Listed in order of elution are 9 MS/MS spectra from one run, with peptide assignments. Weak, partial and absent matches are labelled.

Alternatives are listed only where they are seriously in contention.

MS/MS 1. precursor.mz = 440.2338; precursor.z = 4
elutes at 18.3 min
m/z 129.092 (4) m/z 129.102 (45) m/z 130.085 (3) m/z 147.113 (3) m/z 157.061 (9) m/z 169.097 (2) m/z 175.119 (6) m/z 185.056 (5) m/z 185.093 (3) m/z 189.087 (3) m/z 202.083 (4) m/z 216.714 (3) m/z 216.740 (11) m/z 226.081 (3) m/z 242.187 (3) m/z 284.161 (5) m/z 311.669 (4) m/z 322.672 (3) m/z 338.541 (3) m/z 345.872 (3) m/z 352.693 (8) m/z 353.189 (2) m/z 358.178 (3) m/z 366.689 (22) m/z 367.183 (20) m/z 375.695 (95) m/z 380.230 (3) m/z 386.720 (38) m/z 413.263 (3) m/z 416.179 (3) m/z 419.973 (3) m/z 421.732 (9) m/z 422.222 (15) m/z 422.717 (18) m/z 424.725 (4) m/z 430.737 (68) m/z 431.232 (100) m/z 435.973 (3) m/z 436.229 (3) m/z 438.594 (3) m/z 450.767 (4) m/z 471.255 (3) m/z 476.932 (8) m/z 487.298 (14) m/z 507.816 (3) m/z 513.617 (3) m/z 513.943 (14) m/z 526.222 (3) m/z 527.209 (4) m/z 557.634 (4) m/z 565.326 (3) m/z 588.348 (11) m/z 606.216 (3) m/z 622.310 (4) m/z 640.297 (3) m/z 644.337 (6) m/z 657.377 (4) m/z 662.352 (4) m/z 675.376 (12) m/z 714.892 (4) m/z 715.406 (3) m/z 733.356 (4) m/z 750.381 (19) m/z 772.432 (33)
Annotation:
147.113: y1
487.298: y4
588.348: y5
675.376: y6
772.432: y7
386.720: y7(2+)
450.767: y8(2+)
338.541: y9(3+)
657.377: y12(2+)
438.594: y12(3+)
714.892: y13(2+)
476.932: y13(3+)
557.634: y15(3+)
202.083: b2
129.102: y1-H2O
130.085: y1-NH3
185.056: b2-NH3
435.973: prec-NH3(4+)
416.179: N[+0.9840]GKD internal
Putative IDs:
  SNQN[+0.9840]GKDLKPSTPRSK | highly likely, 90%
Calculated monoisotopic mass: 1756.9068 Da; Error: -0.4 ppm; Bond coverage: 11 of 15

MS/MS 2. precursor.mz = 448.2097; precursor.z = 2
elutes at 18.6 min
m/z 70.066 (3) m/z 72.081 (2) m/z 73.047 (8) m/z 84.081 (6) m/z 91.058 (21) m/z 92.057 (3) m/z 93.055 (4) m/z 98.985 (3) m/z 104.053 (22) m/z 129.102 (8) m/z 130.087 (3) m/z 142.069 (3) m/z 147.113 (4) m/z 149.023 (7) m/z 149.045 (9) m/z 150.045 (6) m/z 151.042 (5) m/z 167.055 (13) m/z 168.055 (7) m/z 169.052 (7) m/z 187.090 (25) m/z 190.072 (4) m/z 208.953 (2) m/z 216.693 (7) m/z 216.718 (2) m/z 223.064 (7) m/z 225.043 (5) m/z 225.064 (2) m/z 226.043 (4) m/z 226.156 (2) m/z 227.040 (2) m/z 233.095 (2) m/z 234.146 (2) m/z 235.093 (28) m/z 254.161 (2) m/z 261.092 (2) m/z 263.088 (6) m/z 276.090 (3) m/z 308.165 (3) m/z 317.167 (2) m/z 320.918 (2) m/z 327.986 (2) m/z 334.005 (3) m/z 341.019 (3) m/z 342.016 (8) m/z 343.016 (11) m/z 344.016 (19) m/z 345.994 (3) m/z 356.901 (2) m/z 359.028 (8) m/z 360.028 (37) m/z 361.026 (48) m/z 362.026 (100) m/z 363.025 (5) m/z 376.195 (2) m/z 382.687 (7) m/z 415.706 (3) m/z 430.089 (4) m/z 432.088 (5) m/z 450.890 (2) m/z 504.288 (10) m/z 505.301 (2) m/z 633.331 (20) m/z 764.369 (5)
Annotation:
147.113: y1
234.146: y2
504.288: y5
633.331: y6
317.167: y6(2+)
764.369: y7
382.687: y7(2+)
263.088: b2
129.102: y1-H2O
130.087: y1-NH3
308.165: y6-H2O(2+)
235.093: a2
84.081: imm K-NH3
104.053: imm M
Putative IDs:
  MMEGGRSK | more likely than not, 70%

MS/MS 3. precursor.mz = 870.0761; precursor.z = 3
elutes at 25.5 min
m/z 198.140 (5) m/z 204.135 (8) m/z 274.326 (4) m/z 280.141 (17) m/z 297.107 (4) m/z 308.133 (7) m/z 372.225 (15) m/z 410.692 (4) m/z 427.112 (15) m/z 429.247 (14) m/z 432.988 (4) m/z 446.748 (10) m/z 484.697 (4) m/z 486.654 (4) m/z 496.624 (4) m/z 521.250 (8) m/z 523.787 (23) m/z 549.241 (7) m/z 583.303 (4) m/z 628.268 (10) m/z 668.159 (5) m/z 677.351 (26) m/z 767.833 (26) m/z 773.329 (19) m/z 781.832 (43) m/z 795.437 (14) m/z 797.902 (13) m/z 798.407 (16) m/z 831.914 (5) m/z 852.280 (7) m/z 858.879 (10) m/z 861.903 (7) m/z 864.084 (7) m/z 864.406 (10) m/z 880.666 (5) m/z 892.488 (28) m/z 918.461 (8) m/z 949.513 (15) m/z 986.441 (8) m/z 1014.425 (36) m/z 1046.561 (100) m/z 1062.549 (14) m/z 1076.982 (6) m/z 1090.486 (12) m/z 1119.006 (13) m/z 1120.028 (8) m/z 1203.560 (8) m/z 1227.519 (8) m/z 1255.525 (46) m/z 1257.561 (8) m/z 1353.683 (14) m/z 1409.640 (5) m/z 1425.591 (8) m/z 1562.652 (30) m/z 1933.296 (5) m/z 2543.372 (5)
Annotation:
204.135: y2
795.437: y9
892.488: y10
446.748: y10(2+)
949.513: y11
1046.561: y12
523.787: y12(2+)
1353.683: y15
677.351: y15(2+)
797.902: y18(2+)
918.461: y21(2+)
773.329: b8
1014.425: b11
1255.525: b14
628.268: b14(2+)
1425.591: b16
1562.652: b17
781.832: b17(2+)
858.879: b19(2+)
583.303: y13-H2O(2+)
864.084: prec-H2O(3+)
864.406: prec-NH3(3+)
308.133: P[+15.9949]GH internal
549.241: P[+15.9949]GAP[+15.9949]GH internal
798.407: y18(2+) iso1
Putative IDs:
  GDRGENGSP[+15.9949]GAP[+15.9949]GAP[+15.9949]GHPGPPGPVGPSGK | about even, 40%

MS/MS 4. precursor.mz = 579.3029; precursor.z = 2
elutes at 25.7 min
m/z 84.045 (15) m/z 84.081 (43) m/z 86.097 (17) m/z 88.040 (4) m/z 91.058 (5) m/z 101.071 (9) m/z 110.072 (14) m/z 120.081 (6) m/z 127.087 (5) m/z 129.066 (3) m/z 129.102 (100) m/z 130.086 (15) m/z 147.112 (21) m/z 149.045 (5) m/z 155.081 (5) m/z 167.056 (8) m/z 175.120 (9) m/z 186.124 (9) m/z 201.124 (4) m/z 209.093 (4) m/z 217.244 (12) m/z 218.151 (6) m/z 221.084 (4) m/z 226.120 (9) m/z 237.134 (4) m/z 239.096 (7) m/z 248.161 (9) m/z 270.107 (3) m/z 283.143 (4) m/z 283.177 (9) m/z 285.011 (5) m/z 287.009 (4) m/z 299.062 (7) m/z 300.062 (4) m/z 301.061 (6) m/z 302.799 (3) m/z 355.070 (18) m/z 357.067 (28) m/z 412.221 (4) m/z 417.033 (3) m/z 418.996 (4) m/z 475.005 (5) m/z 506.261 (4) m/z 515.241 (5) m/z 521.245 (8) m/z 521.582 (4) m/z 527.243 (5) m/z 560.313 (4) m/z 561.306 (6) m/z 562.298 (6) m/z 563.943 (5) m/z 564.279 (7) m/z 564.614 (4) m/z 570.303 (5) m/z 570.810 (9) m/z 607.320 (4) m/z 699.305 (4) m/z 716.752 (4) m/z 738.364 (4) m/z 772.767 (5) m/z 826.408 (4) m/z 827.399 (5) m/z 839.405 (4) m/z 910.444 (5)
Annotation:
147.112: y1
248.161: y2
155.081: b2
283.177: b3
412.221: b4
839.405: b8
910.444: b9
129.102: y1-H2O
130.086: y1-NH3
127.087: a2
570.303: prec-H2O(2+)
84.045: imm E-H2O
84.081: imm K-NH3
101.071: imm Q
Putative IDs:
  PGKECVQPATK | more likely than not, 75%

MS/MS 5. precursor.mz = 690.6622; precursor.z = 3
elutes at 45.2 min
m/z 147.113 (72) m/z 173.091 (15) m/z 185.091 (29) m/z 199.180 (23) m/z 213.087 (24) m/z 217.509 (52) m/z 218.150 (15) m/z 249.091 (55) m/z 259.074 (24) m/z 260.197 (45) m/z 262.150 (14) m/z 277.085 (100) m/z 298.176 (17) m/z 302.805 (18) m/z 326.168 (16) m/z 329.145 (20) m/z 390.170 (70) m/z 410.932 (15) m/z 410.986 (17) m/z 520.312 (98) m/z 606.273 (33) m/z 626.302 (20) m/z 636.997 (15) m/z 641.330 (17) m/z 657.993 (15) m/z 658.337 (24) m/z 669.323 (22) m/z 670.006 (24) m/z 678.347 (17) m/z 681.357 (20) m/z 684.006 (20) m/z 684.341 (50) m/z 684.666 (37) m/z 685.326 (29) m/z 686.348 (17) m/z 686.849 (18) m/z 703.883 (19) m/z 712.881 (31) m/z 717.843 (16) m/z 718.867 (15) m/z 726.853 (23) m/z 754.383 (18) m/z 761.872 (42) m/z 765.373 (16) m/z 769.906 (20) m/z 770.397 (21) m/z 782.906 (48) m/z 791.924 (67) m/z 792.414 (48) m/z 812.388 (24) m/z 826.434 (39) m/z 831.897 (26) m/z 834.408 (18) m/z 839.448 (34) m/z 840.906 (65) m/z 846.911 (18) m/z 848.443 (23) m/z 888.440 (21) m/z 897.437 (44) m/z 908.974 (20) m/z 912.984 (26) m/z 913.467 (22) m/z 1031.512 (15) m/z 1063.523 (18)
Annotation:
147.113: y1
260.197: y2
520.312: y4
761.872: y13(2+)
812.388: y14(2+)
840.906: y15(2+)
277.085: b2
390.170: b3
712.881: y13-H3PO4(2+)
791.924: y15-H3PO4(2+)
831.897: y15-H2O(2+)
888.440: y16-H2O(2+)
912.984: y17-H3PO4(2+)
213.087: b2-CH4SO
259.074: b2-H2O
326.168: b3-CH4SO
726.853: b14-H3PO4(2+)
249.091: a2
684.666: prec-H2O(3+)
Putative IDs:
  M[+15.9949]ELGTPLRHSGSTS[+79.9663]PYLK | about even, 45%
  M[+15.9949]ELGTPLRHS[+79.9663]GSTSPYLK | less likely, 20%
  M[+15.9949]ELGTPLRHSGS[+79.9663]TSPYLK | less likely, 15%

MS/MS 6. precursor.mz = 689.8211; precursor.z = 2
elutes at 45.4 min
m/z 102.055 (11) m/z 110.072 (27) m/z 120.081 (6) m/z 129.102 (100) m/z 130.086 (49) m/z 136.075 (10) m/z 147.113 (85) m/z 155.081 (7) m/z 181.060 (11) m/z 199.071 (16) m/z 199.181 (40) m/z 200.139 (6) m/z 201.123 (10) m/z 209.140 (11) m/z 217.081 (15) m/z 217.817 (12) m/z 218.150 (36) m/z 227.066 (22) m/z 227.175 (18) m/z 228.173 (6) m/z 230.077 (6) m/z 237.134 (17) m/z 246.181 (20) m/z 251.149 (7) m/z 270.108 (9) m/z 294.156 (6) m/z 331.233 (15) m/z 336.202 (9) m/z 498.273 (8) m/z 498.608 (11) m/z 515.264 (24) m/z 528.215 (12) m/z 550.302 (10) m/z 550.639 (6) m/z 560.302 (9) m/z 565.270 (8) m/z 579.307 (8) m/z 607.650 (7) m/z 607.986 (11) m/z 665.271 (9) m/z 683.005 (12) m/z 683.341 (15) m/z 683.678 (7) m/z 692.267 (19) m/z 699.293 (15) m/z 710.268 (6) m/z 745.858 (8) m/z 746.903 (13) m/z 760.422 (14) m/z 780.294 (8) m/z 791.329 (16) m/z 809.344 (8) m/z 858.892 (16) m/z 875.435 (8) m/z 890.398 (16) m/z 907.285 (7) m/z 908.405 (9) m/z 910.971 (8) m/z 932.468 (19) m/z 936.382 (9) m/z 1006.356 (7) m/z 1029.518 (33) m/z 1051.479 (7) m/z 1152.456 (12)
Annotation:
147.113: y1
246.181: y2
528.215: y4
665.271: y5
780.294: y6
936.382: y8
1152.456: y10
227.175: b2
129.102: y1-H2O
130.086: y1-NH3
199.181: a2
102.055: imm E
110.072: imm H
Putative IDs:
  ILSEGVDHC[+47.9847]MVK | highly likely, 90%
Calculated monoisotopic mass: 1377.6268 Da; Error: +0.6 ppm; Bond coverage: 7 of 11; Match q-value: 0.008

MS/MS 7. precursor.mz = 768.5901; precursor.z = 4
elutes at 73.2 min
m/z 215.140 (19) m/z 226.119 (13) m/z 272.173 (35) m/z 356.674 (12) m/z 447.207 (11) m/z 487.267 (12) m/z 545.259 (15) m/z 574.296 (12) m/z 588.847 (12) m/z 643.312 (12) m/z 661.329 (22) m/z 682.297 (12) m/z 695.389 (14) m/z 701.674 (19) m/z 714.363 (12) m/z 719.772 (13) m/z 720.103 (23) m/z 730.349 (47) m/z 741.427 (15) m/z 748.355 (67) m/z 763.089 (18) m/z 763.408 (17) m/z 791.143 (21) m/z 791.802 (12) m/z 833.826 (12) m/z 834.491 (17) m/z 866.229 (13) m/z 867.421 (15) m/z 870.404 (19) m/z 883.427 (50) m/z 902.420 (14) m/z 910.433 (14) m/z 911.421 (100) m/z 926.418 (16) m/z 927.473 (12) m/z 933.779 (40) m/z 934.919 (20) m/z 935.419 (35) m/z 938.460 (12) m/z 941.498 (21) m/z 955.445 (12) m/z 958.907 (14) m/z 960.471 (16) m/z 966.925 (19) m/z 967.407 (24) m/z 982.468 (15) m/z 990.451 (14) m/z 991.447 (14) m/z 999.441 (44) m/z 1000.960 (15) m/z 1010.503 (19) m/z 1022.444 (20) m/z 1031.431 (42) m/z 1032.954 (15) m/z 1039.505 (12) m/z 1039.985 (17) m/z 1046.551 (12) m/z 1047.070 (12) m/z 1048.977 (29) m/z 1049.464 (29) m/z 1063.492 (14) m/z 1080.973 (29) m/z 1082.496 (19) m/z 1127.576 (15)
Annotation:
695.389: y6
938.460: y8
883.427: y14(2+)
966.925: y15(2+)
1031.431: y16(2+)
1080.973: y17(2+)
487.267: b5
574.296: b6
661.329: b7
748.355: b8
911.421: b9
1010.503: b10
934.919: y15-CH4SO(2+)
999.441: y16-CH4SO(2+)
1022.444: y16-H2O(2+)
1048.977: y17-CH4SO(2+)
643.312: b7-H2O
730.349: b8-H2O
447.207: b9-H2O(2+)
935.419: y15-CH4SO(2+) iso1
Putative IDs:
  SRSGVSSSYVEEM[+15.9949]YFAWLENPQSVHK + a calcium ion in place of two protons (+37.947 Da) (site open) | about even, 40%

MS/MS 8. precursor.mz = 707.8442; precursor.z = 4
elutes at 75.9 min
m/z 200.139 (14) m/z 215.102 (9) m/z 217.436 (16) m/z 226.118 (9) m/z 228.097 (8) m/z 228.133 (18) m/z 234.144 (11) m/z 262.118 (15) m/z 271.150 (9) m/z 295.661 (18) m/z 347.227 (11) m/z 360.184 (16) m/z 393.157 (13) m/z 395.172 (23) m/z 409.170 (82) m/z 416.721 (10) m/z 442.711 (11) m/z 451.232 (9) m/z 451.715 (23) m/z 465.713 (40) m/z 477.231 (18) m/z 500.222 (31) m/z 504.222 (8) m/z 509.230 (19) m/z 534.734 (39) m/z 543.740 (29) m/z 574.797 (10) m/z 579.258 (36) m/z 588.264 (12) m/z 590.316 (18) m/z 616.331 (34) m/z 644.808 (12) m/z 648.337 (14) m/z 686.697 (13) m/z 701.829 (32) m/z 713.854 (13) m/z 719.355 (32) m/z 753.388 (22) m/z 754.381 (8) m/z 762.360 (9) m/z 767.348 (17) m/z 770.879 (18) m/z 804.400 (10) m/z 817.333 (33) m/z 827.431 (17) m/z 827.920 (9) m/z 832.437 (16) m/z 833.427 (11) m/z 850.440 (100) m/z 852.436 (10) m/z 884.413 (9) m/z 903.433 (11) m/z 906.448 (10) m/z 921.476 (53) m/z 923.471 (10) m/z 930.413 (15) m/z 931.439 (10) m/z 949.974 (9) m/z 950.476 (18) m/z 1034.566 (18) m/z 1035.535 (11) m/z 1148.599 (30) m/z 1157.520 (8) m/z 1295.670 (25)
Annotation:
234.144: y2
347.227: y3
616.331: y6
753.388: y7
850.440: y8
921.476: y9
1034.566: y10
1148.599: y11
574.797: y11(2+)
1295.670: y12
648.337: y12(2+)
713.854: y13(2+)
770.879: y14(2+)
827.431: y15(2+)
906.448: y17(2+)
949.974: y18(2+)
271.150: b2
817.333: b6
409.170: b6(2+)
930.413: b7
465.713: b7(2+)
509.230: b8(2+)
588.264: b10(2+)
644.808: b11(2+)
701.829: b12(2+)
767.348: b13(2+)
833.427: y8-NH3
762.360: y14-NH3(2+)
477.231: b4-H3PO4
590.316: b5-H3PO4
295.661: b5-H3PO4(2+)
719.355: b6-H3PO4
360.184: b6-H3PO4(2+)
832.437: b7-H3PO4
416.721: b7-H3PO4(2+)
500.222: b8-H2O(2+)
543.740: b9-H2O(2+)
1157.520: b10-H2O
579.258: b10-H2O(2+)
200.139: LN-CO internal
228.133: LN internal
262.118: FN internal
393.157: NMF internal
504.222: PHGPD internal
950.476: y18(2+) iso1
Putative IDs:
  NRHS[+79.9663]LEISSALNMFNIAPHGPDISK | almost certain, 98%
Calculated monoisotopic mass: 2827.3477 Da; Error: +0.0 ppm; Bond coverage: 16 of 24; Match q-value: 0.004

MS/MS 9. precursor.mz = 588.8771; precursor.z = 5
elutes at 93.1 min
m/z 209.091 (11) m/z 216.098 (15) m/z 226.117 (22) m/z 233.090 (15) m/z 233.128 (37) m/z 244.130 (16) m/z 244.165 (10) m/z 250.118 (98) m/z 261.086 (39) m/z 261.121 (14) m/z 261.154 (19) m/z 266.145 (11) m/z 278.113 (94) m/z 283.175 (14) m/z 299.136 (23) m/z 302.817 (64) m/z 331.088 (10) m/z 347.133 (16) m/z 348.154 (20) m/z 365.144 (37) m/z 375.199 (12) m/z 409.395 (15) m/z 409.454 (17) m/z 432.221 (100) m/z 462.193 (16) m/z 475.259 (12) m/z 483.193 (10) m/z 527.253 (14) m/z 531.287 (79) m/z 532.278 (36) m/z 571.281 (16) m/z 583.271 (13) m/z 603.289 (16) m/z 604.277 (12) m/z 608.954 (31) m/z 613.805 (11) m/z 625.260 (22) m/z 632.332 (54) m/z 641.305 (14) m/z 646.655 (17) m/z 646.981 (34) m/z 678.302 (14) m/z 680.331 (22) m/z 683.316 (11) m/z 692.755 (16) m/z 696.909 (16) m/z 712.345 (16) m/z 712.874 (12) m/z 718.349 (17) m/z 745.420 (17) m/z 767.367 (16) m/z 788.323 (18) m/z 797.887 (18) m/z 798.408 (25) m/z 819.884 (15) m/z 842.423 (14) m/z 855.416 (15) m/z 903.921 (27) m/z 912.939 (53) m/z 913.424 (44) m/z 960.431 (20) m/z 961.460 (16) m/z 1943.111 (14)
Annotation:
261.154: y2
375.199: y3
432.221: y4
531.287: y5
266.145: y5(2+)
632.332: y6
745.420: y7
855.416: y15(2+)
912.939: y16(2+)
608.954: y16(3+)
646.655: y17(3+)
680.331: y18(3+)
718.349: y19(3+)
278.113: b2
365.144: b3
462.193: b4
625.260: b5
788.323: b6
244.130: y2-NH3
842.423: y8-H2O
903.921: y16-H2O(2+)
261.086: b2-NH3
347.133: b3-H2O
250.118: a2
216.098: NT internal
233.128: PY-CO internal
261.121: PY internal
348.154: YSP internal
Putative IDs:
  NYSPYYNTIDDLKDQIVDLTVGNNK plus a calcium ion in place of two protons (+37.947 Da), site not determined | highly likely, 90%

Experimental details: Taxonomy: Mus musculus. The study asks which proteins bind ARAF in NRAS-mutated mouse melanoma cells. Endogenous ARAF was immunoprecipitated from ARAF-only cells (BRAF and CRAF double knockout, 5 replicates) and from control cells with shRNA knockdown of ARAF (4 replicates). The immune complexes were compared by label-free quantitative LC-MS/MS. Sample conditions: strain: NRAS-mutated mouse melanoma cells; material: cultured melanoma cells; medium: HAM F-12 with 10% fetal bovine serum; extract: anti-ARAF immunoprecipitation, on-bead tryptic digest. Digested with trypsin. Instrument: Q Exactive HF-X, HCD.